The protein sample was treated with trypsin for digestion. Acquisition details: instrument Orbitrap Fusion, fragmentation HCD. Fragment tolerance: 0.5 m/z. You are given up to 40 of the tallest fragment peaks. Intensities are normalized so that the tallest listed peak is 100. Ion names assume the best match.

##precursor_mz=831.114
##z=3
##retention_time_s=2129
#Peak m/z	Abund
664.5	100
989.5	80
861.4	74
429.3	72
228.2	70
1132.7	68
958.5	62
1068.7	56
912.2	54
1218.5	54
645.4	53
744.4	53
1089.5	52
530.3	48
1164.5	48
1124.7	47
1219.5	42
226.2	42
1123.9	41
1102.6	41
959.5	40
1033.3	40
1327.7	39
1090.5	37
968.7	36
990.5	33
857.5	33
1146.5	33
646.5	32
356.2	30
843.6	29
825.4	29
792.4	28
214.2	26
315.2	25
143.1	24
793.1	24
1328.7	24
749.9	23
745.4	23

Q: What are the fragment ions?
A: 861.4 is y8 | 989.5 is y9 +Q | 1102.6 is y10 +I | 1327.7 is y12 +PQ | 664.5 is y12^2 | 793.1 is y15^2 +GSL | 843.6 is y16^2 +T | 912.2 is y17^2 +H | 968.7 is y18^2 +L | 1033.3 is y19^2 +E | 1068.7 is y20^2 +A | 1132.7 is y21^2 +Q | 228.2 is b2 +VQ | 356.2 is b3 +Q | 214.2 is b4^2 +A | 1164.5 is b11 | 315.2 is y3-H2O | 825.4 is precursor-H2O^3 | 990.5 is y9 isotope | 1328.7 is y12 isotope

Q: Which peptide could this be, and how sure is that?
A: VQQAELHTGSLPQIQSTALRGEK, high, 99%

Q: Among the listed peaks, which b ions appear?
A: b2, b3, b4 and b11.

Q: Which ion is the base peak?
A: It is y12^2 at m/z 664.5: the last 12 residues (PQIQSTALRGEK), charge 2+.

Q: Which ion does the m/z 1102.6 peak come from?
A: Assignment for m/z 1102.6: y10, i.e. the last 10 residues (IQSTALRGEK), charge 1+.

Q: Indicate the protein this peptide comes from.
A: Acetyl-CoA carboxylase 1 (Acaca, Q5SWU9), residues 825 to 847.